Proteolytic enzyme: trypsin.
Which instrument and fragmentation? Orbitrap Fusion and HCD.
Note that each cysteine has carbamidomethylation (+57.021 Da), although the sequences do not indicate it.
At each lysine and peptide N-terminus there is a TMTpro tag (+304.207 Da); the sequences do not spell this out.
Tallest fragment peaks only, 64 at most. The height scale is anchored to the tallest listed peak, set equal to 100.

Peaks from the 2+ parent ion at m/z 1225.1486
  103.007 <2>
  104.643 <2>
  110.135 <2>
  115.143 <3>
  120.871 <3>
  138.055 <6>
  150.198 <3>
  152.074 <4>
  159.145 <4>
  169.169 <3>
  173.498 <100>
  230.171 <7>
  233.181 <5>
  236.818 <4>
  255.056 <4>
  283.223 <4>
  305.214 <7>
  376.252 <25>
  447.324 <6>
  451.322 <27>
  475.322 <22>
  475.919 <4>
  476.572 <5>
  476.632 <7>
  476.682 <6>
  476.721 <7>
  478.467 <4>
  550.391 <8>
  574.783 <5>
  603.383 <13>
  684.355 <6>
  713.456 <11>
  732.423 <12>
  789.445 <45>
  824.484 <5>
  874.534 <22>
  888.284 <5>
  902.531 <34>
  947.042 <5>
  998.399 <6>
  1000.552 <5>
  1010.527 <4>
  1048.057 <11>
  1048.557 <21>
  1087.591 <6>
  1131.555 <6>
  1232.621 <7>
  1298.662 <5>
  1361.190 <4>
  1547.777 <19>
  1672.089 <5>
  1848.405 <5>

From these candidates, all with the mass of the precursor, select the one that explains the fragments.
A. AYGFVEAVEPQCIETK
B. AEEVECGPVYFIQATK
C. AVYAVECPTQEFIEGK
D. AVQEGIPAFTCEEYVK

Candidate D.

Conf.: 99%
Assignments: intact tag = 305.214, b1 = 376.252, a2 = 447.324, y1 = 451.322, b2 = 475.322, y2 = 550.391, b3 = 603.383, y3 = 713.456, b4 = 732.423, b5 = 789.445, y4-18 = 824.484, a6 = 874.534, b6 = 902.531, y7 = 1232.621, y10 = 1547.777